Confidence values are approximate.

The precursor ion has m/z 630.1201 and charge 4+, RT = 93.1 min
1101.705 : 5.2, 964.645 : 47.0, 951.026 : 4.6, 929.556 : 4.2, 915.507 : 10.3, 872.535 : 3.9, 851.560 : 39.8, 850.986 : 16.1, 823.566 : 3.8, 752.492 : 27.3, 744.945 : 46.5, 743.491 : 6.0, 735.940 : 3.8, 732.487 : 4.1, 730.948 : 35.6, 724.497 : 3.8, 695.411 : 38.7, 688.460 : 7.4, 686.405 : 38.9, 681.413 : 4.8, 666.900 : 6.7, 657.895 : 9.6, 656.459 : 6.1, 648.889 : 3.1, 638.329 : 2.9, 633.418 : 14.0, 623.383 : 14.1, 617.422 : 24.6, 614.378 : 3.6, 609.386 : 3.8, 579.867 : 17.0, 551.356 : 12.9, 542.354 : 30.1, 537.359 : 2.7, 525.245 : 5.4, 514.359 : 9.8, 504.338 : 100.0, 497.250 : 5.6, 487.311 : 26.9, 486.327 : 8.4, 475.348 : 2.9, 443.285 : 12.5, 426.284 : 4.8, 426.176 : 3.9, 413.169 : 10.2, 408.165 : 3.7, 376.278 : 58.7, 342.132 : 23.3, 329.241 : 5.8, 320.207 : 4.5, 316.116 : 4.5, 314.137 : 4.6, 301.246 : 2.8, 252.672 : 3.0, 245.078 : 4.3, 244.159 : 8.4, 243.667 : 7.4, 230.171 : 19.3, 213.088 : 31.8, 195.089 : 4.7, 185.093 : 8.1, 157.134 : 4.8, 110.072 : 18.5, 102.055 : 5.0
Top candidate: (+229.16)-VNVPIVLHGSSGVPDEAIQK(+229.16) (prob. 99%)
Modified residues: a TMT 6/10/11-plex tag on the N-terminus and a TMT 6/10/11-plex tag on K20
Molecular formula: C107[13C]8H191N27[15N]2O33
Precursor error: +5.7 ppm
Explained intensity: 85%
Bond coverage: 17 of 19
From protein: Fructose-1,6-bisphosphate aldolase, class II (Dhaf_4839, B8FZ82)
Measured neutral mass: 2516.451 Da
Residues the ladder does not order: P4-I5, P14-D15
Fragment ions: imm E 102.055 | imm H 110.072 | internal PD-CO 185.093 | internal HG 195.089 | internal PD 213.088 | cleaved tag 230.171 | y2-NH3++ 244.159 | internal DE 245.078 | y2++ 252.672 | a1 301.246 | internal DEA 316.116 | b1 329.241 | internal PDE 342.132 | y1 376.278 | internal PDEA 413.169 | b2 443.285 | y2-H2O 486.327 | y2-NH3 487.311 | y2 504.338 | a3 514.359 | b3 542.354 | b8++ 551.356 | b9++ 579.867 | b10-H2O++ 614.378 | y3 617.422 | b10++ 623.383 | b11-H2O++ 657.895 | b11++ 666.900 | b12-H2O++ 686.405 | y4 688.460 | b12++ 695.411 | a5 724.497 | b13-H2O++ 735.940 | b13++ 744.945 | b5 752.492 | a6 823.566 | b15++ 850.986 | b6 851.560 | b16++ 915.507 | b17++ 951.026 | b7 964.645 | b8 1101.705

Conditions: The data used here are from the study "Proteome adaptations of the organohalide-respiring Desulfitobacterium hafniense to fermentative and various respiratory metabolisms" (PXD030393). The origin of the sample is Desulfitobacterium hafniense DCB-2. Cleavage enzyme: trypsin. These are HCD spectra acquired on Orbitrap Fusion Lumos.